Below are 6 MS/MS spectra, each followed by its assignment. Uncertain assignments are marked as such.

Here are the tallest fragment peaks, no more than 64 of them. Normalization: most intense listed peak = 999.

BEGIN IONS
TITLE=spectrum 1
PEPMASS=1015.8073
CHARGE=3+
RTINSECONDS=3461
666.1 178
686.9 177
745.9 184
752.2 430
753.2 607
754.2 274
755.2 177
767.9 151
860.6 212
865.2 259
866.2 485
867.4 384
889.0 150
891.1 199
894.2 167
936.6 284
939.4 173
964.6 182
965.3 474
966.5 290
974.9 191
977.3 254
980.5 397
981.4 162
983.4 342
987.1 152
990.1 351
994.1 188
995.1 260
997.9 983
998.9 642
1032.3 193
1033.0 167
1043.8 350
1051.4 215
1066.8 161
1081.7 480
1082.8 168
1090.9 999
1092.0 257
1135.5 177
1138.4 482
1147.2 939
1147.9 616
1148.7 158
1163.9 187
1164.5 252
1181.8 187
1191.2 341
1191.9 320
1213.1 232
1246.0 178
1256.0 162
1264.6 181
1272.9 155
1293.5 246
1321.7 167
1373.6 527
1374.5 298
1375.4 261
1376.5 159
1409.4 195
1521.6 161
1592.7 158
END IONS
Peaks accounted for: 752.2 = y(6), 753.2 = b(6), 754.2 = b(6) iso1, 865.2 = y(7), 866.2 = b(7), 889.0 = b(16)-H2O++, 939.4 = b(17)-H2O++, 964.6 = y(8), 997.9 = y(18)++, 1051.4 = b(9), 1090.9 = b(20)++ or y(20)++, 1147.2 = y(21)++, 1147.9 = b(21)++, 1164.5 = b(10), 1191.2 = b(22)++, 1264.6 = b(23)++ or a(11), 1521.6 = b(13), 1592.7 = b(14)
Top hit: HLN(deam)EEELGQLQTQASDTSVVLSM(ox)DNNR
Chance of being right: 55%
Other contenders: HLNEEELGQLQTQASDTSVVLSM(ox)DN(deam)NR (10%); HLNEEELGQLQTQASDTSVVLSM(ox)DNN(deam)R (10%)

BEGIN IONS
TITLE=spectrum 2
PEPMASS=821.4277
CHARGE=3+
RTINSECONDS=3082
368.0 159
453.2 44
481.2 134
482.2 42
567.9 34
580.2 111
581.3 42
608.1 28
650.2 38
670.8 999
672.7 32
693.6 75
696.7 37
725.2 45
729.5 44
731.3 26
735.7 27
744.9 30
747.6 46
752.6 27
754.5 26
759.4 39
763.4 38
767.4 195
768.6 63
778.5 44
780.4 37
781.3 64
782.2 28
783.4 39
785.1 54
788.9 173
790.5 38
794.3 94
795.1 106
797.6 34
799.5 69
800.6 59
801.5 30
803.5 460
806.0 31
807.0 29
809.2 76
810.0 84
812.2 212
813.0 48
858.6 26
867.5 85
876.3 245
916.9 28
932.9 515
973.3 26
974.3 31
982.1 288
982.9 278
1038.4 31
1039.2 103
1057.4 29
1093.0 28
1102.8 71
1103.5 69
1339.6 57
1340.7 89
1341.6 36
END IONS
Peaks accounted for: 368.0 = b(3)-H2O, 481.2 = b(4)-H2O, 580.2 = b(5)-H2O, 650.2 = y(5), 725.2 = y(13)++, 763.4 = y(6), 812.2 = y(15)++, 876.3 = y(16)++, 932.9 = y(17)++, 982.1 = y(18)++, 1102.8 = y(20)++
Top hit: EQQIVIQSSGGLSKDQIENM(ox)IK with an M+1 precursor
Chance of being right: 98%
Other contenders: nothing close
Cleavages seen: 8 of 21

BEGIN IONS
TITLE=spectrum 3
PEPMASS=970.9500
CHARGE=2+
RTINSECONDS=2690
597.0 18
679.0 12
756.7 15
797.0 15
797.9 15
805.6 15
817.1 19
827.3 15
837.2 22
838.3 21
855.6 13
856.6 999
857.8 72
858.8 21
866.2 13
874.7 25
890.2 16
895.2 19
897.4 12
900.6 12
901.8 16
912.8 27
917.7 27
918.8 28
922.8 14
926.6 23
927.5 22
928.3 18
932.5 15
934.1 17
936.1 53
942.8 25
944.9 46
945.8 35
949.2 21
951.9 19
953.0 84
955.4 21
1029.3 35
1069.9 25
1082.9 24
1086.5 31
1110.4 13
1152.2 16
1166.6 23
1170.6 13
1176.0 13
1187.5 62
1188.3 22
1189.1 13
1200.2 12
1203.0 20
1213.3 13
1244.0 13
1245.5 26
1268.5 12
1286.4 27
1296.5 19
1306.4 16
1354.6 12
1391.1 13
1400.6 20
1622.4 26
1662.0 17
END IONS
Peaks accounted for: 837.2 = b(9)-H2O, 1029.3 = y(10), 1086.5 = y(11), 1187.5 = y(12), 1188.3 = y(12) iso1, 1286.4 = y(13), 1622.4 = b(17)
Top hit: N(deam)GPEAANVTGPN(deam)GDNVIGSR
Chance of being right: 75%
Other contenders: nothing close

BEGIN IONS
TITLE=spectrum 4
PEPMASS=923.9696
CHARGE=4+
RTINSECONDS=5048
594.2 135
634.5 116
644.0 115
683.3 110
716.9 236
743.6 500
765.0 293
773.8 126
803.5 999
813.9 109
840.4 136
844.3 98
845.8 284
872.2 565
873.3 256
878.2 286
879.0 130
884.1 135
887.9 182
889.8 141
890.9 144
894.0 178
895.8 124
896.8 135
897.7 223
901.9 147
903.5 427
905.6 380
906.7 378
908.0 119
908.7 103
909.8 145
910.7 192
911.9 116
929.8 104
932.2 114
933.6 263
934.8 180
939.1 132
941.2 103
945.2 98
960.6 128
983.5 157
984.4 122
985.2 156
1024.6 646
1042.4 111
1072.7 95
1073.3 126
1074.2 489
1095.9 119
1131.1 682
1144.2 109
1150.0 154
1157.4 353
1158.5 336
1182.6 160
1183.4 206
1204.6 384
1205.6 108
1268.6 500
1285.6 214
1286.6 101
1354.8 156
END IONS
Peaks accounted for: 594.2 = y(6), 803.5 = b(20)+++, 872.2 = y(8), 873.3 = y(8) iso1, 887.9 = y(16)++, 903.5 = b(23)+++, 985.2 = y(9), 1024.6 = b(17)++, 1042.4 = y(10), 1074.2 = b(18)++, 1131.1 = b(19)++, 1157.4 = y(11), 1204.6 = b(20)++, 1268.6 = b(21)++, 1285.6 = y(12), 1286.6 = y(12) iso1, 1354.8 = b(23)++
Top hit: LN(deam)KPFLFDTKPLIVQYEVNFQN(deam)GIEC(mmts)GGAYVK
Chance of being right: 60%
Other contenders: LNKPFLFDTKPLIVQYEVNFQN(deam)GIEC(mmts)GGAYVK with an M+1 precursor (20%); LNKPFLFDTKPLIVQ(deam)YEVNFQN(deam)GIEC(mmts)GGAYVK (5%)

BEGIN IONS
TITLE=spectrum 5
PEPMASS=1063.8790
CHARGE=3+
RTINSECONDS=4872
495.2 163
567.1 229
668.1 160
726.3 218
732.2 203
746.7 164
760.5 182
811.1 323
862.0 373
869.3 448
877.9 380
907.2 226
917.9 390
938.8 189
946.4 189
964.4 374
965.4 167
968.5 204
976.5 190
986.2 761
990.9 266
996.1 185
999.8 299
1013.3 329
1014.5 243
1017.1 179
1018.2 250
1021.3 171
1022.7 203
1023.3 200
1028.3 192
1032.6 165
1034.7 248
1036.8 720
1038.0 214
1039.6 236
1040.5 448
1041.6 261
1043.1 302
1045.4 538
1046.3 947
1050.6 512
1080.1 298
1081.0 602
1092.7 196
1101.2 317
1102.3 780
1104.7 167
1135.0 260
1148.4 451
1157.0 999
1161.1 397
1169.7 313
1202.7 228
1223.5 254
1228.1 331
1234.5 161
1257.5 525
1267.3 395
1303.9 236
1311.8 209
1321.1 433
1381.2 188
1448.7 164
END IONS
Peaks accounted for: 567.1 = y(5), 877.9 = b(17)++, 946.4 = y(9)-H2O, 964.4 = y(9), 965.4 = y(9) iso1, 1104.7 = b(22)-H2O++, 1448.7 = b(29)++
Top hit: KVTTPEEIAQVATISAN(deam)GDTVVGNLISDAM(ox)K
Chance of being right: 45%
Other contenders: KVTTPEEIAQ(deam)VATISANGDTVVGNLISDAM(ox)K (5%)

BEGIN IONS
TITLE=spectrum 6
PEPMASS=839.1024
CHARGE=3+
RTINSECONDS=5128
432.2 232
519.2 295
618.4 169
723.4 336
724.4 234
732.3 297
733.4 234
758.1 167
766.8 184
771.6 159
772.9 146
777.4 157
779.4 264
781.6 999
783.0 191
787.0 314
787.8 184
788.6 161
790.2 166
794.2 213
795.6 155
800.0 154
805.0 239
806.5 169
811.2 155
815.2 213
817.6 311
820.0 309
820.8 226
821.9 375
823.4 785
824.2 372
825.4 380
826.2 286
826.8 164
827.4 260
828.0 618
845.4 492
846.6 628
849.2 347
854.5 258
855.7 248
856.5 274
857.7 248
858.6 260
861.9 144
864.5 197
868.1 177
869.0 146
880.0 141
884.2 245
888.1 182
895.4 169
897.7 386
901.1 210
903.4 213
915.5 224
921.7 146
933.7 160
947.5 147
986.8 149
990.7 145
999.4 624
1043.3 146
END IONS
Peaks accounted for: 432.2 = y(4), 519.2 = y(5), 618.4 = y(6), 723.4 = b(7), 732.3 = y(7), 772.9 = y(15)++, 779.4 = b(15)++, 845.4 = y(8), 846.6 = y(16)++, 999.4 = b(19)++
Top hit: GVPQIEVTFDIDAN(deam)GILNVSAVDK
Chance of being right: 90%
Other contenders: nothing close
Error: +0.0 ppm
Cleavages seen: 9 of 23

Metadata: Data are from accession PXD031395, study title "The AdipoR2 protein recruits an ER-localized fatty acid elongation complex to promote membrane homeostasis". Species listed for the study: Caenorhabditis elegans and Homo sapiens. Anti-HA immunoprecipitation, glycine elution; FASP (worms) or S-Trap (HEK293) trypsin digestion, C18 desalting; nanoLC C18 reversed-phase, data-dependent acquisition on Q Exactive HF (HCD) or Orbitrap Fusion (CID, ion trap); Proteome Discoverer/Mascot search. Digested with trypsin. Frag. method: CID. Expect fragment mass errors of up to 0.5 m/z.